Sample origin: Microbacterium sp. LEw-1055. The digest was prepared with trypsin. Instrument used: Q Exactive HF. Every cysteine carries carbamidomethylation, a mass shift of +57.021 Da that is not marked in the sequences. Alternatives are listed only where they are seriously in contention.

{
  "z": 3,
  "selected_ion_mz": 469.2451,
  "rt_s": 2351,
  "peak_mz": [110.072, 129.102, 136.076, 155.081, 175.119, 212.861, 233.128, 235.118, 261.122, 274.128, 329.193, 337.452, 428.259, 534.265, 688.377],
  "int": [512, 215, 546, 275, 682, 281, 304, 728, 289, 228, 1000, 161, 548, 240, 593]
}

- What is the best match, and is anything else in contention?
  HPGIEPSPYVPGR
Conf.: high

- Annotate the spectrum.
  329.193 -> y3, 235.118 -> b2, 175.119 -> y1, 688.377 -> y6, 428.259 -> y4, 136.076 -> imm(Y), 110.072 -> imm(H), 233.128 -> internal PY-CO, 261.122 -> internal PY, 155.081 -> internal PG, 534.265 -> b5, 274.128 -> b3-H2O

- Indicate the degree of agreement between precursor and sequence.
  Taking 469.2456 as the calculated m/z, the error equals -1.1 ppm.

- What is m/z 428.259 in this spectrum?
  Identity of m/z 428.259: y4 - the last 4 residues (VPGR), charge 1+.